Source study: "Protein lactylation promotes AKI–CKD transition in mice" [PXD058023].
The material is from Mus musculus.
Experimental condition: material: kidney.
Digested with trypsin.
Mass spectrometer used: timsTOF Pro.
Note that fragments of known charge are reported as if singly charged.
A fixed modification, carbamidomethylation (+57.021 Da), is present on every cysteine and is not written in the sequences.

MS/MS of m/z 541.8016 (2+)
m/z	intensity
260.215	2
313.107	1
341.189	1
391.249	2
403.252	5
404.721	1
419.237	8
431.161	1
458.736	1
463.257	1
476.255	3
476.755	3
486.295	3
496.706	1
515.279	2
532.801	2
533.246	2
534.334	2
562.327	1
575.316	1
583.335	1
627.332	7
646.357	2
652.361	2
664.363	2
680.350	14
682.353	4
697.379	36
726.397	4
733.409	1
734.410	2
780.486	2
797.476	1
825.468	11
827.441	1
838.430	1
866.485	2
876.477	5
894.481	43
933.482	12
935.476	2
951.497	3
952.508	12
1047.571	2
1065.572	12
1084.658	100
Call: RVYFNK[hydroxyisobutyryl]GL
Confidence: good
Modifications: hydroxyisobutyrylation on K6
Share of listed intensity explained: 32%
Cleavages seen: 5 of 7
Source protein: Sideroflexin-1 (Sfxn1, Q99JR1)
Neutral mass: 1081.589 Da
Order not shown by the fragments: R1-V2, F4-N5
Assignments: a3 391.249, y3 403.252, b3 419.237, b7^2 476.255, b7^2+i 476.755, p-H2O^2 532.801, y5 664.363, b5 680.350, y6 827.441, a6 866.485, b6-H2O 876.477, b6 894.481, b7-H2O 933.482, b7 951.497